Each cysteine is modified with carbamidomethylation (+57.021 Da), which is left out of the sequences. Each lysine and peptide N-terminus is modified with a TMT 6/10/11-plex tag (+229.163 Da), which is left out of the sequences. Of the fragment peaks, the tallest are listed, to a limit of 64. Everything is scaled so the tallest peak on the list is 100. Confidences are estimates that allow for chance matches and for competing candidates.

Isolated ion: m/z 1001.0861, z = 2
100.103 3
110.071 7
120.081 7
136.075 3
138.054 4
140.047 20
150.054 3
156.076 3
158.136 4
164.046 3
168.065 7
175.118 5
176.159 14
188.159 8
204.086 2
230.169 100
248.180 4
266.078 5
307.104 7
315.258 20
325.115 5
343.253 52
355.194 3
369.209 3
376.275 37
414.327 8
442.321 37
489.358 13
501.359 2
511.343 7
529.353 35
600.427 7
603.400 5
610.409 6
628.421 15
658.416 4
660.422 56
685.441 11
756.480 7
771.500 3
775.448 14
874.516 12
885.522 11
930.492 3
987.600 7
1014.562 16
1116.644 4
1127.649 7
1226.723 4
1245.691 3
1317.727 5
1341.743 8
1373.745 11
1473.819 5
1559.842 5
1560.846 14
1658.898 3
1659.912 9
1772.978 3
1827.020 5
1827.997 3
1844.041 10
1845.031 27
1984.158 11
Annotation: 376.275 y1 +K, 489.358 y2 +L, 603.400 y3 +N, 660.422 y4 +G, 775.448 y5 +D, 874.516 y6 +V, 987.600 y7 +I, 1116.644 y8 +E, 1245.691 y9 +E, 1373.745 y11 +GA, 1559.842 y13 +SV, 1658.898 y14 +V, 343.253 b1 +L, 442.321 b2 +V, 529.353 b3 +S, 628.421 b4 +V, 685.441 b5 +G, 756.480 b6 +A, 885.522 b7 +E, 1014.562 b8 +E, 1127.649 b9 +I, 1226.723 b10 +V, 1341.743 b11 +D, 511.343 b3-H2O, 610.409 b4-H2O, 315.258 a1, 414.327 a2, 501.359 a3, 600.427 a4, 230.169 whole tag
Ranked matches:
  LVSVGAEEIVDGNLK - 0.99
Modifications: only the fixed ones
Elemental formula: C83[13C]8H155N19[15N]2O28
Explained intensity: 70%
Bond coverage: 14 of 14
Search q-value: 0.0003
Organism: Nematostella vectensis

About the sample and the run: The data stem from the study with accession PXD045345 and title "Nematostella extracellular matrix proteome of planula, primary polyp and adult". The biological source of the sample is Nematostella vectensis. Conditions of this sample: material: decellularized mesoglea (extracellular matrix). The proteins were cleaved with trypsin. Spectra were acquired on Q Exactive.